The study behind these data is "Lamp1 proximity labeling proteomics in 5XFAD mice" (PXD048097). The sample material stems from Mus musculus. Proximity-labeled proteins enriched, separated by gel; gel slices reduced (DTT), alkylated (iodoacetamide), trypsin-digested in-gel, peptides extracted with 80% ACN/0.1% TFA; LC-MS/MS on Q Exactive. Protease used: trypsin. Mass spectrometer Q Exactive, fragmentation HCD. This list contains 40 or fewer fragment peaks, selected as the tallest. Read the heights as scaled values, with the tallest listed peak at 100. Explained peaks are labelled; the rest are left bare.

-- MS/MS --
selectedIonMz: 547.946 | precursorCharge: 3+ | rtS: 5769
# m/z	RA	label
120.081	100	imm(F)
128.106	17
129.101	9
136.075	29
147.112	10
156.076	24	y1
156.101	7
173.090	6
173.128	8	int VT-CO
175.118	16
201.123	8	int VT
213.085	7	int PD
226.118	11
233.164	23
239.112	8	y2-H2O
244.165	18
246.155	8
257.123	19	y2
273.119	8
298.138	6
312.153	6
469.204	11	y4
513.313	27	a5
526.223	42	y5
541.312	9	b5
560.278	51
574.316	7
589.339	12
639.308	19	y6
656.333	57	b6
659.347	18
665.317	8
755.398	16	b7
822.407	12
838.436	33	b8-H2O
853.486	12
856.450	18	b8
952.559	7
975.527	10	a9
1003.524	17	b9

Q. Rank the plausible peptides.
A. RLAAEDVTFIGPDTH
Probability correct: 99%
Alternatives: none found

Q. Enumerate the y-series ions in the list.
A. y1, y2, y4, y5 and y6.